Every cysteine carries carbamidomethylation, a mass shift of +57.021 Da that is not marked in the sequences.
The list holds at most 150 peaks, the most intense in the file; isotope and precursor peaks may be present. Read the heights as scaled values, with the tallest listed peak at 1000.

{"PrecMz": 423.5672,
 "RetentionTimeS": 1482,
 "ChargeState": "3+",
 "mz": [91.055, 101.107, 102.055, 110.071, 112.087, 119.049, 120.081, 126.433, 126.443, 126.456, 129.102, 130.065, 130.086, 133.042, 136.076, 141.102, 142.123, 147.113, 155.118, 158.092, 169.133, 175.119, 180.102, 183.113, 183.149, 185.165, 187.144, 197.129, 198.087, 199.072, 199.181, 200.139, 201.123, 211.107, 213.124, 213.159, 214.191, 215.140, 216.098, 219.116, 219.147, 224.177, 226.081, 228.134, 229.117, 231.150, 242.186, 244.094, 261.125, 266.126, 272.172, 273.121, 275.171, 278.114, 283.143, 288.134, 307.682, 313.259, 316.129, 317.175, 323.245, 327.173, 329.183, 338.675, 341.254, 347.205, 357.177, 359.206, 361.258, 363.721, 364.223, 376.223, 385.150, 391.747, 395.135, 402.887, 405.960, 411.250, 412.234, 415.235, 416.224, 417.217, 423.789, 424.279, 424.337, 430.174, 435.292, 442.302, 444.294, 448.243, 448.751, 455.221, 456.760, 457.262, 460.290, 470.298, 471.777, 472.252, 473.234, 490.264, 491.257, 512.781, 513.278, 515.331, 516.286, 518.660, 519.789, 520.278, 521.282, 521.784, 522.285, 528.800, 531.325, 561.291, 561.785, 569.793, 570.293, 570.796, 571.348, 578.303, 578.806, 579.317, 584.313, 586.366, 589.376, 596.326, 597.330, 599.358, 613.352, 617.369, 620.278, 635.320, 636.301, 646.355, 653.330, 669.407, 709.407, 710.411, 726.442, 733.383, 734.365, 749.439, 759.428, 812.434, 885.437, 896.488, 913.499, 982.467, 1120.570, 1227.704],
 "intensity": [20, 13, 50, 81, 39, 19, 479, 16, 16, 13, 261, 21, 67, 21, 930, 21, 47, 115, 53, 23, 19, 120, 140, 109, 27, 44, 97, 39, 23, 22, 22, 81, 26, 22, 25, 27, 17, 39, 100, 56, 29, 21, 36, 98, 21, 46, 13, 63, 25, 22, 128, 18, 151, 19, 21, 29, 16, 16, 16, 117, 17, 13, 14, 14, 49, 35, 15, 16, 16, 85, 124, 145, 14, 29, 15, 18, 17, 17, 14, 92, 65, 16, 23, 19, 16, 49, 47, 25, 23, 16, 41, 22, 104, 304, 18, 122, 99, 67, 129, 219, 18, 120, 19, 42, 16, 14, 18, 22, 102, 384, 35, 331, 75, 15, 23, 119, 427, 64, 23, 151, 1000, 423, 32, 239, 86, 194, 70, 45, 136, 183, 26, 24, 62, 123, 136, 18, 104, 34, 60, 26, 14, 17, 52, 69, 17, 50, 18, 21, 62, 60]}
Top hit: INEWLGQRPR (prob. 0.99)
Molecular formula: C56H89N19O15; Calculated monoisotopic mass: 1267.6786 Da; Precursor error: +1.0 ppm; Share of listed intensity explained: 17%; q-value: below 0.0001; Protein match: EKC/KEOPS complex subunit BUD32 (SMACR_06510, A0A8S8ZGG4); Location: 201-210; Observed mass: 1267.680 Da; Order taken from the database: G6-R8
What each peak is: 175.119 y1 | 272.172 y2 | 613.352 y5 | 726.442 y6 | 363.721 y6^2 | 456.760 y7^2 | 521.282 y8^2 | 578.303 y9^2 | 228.134 b2 | 357.177 b3 | 158.092 y1-17 | 411.250 y3-17 | 596.326 y5-17 | 709.407 y6-17 | 448.243 y7-17^2 | 569.793 y9-17^2 | 211.107 b2-17 | 490.264 b8-18^2 | 200.139 a2 | 329.183 a3 | 102.055 Imm-E | 112.087 Imm-R-17 | 597.330 y5-17 iso1 | 710.411 y6-17 iso1
Looks chimeric with: KIVEFYNTGAK, 3+, precursor 423.90. Ions: 147.113 y1 | 242.186 b2 | 275.171 y3 | 341.254 b3 | 470.298 b4 | 617.369 b5

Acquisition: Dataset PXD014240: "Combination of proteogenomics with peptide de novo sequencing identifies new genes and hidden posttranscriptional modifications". The sample material stems from Sordaria macrospora. Sample details: strain: R19027 (wild type); genotype: wild type; genome: PRJNA391581; material: mycelium; time: 7 days; medium: BMM liquid medium; method: trypsin digestion, pH 8. The digestion used trypsin.